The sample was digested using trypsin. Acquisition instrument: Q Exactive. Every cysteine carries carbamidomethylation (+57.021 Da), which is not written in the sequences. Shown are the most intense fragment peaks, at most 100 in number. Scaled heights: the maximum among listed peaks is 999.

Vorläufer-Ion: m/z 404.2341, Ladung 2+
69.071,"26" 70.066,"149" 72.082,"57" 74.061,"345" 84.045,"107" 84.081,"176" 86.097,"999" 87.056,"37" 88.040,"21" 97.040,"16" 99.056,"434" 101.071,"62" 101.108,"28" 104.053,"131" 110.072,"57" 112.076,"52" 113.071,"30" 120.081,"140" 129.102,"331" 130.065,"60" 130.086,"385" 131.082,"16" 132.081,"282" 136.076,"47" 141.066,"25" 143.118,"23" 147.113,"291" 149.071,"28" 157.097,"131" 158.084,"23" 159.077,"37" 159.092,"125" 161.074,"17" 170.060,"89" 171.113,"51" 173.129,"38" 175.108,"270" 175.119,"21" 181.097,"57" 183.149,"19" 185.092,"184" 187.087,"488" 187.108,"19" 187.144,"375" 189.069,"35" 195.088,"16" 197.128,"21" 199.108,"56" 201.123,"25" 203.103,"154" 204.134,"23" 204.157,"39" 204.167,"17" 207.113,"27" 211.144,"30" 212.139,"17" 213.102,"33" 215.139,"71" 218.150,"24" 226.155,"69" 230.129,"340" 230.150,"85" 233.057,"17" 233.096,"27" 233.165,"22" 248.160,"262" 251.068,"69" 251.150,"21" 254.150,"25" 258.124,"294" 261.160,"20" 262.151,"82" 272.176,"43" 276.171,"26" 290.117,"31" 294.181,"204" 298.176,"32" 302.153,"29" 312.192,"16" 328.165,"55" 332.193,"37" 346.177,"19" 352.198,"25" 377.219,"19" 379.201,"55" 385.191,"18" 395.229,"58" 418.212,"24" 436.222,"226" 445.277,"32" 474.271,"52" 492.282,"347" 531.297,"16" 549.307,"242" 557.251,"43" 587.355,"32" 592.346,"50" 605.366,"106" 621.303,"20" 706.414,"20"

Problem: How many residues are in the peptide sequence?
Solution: 7 residues in total.

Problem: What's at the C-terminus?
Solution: Lysine (K)

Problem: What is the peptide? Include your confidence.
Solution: TTLPTFK (confidence 0.99)

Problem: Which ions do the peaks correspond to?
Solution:
- imm L/I, 86.097
- y1-NH3, 130.086
- y4, 492.282
- a1, 74.061
- y1-H2O, 129.102
- y1, 147.113
- a2, 175.108
- y2, 294.181
- b2-H2O, 185.092
- imm K-NH3, 84.081
- b2, 203.103
- imm P, 70.066
- imm F, 120.081
- y5, 605.366
- y3, 395.229
- int(PTF-H2O), 328.165
- y4-H2O, 474.271
- b3-H2O, 298.176
- y5-H2O, 587.355
- imm K, 101.108
- y2-H2O, 276.171
- y6, 706.414
- y3-H2O, 377.219
- int(PTF), 346.177
- int(TLP), 312.192

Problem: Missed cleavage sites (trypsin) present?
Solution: No site was missed.

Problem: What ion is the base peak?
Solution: The identity of the m/z 86.097 peak is imm L/I: the immonium ion of leucine or isoleucine.